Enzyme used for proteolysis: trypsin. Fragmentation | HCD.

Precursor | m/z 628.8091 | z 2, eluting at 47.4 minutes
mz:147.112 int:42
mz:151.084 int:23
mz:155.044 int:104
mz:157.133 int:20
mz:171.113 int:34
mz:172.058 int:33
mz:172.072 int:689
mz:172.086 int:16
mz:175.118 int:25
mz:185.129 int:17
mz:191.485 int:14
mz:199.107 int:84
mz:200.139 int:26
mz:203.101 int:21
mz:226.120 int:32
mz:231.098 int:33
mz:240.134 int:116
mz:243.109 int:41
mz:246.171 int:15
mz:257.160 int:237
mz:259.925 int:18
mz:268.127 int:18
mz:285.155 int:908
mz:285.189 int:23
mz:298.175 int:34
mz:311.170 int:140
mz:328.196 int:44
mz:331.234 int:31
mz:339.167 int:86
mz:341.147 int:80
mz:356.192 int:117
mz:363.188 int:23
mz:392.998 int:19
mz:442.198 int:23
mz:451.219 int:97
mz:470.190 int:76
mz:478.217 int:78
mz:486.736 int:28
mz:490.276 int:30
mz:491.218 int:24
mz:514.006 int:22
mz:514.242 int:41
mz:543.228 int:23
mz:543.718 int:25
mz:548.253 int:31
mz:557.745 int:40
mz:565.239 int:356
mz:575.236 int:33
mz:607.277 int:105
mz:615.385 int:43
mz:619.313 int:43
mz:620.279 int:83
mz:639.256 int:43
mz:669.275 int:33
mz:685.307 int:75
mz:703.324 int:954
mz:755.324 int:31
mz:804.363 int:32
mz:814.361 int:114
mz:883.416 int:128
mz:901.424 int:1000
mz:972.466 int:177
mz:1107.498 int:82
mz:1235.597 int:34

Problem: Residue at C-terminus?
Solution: The residue is lysine (K).

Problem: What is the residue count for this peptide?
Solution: Residues: 12.

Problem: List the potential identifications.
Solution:
* GNLAPTPQDESK | very high, 99%

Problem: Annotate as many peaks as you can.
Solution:
147.112	y1
155.044	b2-NH3
157.133	int(LA-CO)
171.113	int(PT-CO)
172.072	b2
185.129	int(LA)
199.107	int(PT)
226.120	int(PQ)
257.160	a3
268.127	b3-NH3
285.155	b3
328.196	a4
339.167	b4-NH3
341.147	int(PQD)
356.192	b4
363.188	y3
451.219	y8 2+
470.190	int(PQDE)
478.217	y4
486.736	y9 2+
685.307	y6-H2O
703.324	y6
804.363	y7
883.416	y8-H2O
901.424	y8
972.466	y9

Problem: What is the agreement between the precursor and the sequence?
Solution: Calculation gives m/z 628.8095, hence an error of -0.6 ppm.

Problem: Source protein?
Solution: Methionyl-tRNA formyltransferase (fmt, Q6MJL7, Bdellovibrio bacteriovorus), residues 191 to 202.

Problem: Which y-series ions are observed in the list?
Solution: y1, y3, y4, y6, y7, y8 and y9.